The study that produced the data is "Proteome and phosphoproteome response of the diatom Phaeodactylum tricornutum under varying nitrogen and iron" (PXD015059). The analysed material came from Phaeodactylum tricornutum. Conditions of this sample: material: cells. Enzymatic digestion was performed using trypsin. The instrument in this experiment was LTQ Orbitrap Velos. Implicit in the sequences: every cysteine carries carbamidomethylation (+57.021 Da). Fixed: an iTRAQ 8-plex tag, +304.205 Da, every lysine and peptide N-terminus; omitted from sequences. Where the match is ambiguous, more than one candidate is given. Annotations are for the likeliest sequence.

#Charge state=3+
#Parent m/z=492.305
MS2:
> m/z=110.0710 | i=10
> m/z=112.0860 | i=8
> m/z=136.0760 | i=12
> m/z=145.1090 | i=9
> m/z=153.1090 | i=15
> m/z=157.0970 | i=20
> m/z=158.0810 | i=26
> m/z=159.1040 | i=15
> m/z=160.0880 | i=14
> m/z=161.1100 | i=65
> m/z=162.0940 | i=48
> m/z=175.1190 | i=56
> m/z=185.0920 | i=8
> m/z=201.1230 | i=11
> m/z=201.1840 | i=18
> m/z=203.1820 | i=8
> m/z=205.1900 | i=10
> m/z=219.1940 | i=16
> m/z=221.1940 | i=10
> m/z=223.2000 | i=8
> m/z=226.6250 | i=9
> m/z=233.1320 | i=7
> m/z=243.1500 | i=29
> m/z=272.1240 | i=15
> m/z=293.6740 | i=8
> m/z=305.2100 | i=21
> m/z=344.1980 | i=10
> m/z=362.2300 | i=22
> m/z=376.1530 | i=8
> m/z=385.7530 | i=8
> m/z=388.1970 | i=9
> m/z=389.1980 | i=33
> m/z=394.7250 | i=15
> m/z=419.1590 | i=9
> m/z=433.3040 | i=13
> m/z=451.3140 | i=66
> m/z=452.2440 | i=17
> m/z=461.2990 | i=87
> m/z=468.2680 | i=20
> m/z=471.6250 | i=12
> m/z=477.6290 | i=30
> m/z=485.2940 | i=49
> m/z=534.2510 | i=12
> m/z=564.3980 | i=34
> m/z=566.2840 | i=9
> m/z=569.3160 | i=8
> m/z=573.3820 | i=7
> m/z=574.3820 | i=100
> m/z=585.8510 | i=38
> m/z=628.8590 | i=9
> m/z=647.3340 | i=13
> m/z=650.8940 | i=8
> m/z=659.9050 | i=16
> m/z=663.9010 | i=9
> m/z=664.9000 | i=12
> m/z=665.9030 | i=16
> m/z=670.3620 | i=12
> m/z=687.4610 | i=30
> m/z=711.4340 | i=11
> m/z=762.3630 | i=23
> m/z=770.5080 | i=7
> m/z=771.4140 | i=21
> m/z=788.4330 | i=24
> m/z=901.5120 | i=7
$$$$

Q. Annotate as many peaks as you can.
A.
y1+: 175.1190
y4+: 485.2940
y4++: 243.1500
y5++: 293.6740
y6++: 344.1980
y7+: 788.4330
y7++: 394.7250
y8+: 901.5120
b1+: 362.2300
b2+: 461.2990
b3+: 574.3820
b4+: 687.4610
b10++: 650.8940
y4-NH3+: 468.2680
y5-NH3+: 569.3160
y6-NH3+: 670.3620
y7-NH3+: 771.4140
b5-H2O+: 770.5080
a2+: 433.3040
imm. R-NH3: 112.0860
intact tag: 305.2100

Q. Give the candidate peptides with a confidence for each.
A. GVLLTTTPGRR, 99%

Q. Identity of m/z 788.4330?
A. The m/z 788.4330 peak is y7+, meaning the last 7 residues (TTTPGRR), charge 1+.

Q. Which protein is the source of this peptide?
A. Rab-GAP TBC domain-containing protein (PHATRDRAFT_54899, B7G711), residues 560 to 570.

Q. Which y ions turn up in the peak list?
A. y1, y4, y5, y6, y7 and y8.

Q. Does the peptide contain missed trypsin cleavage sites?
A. The count is 1, after R10.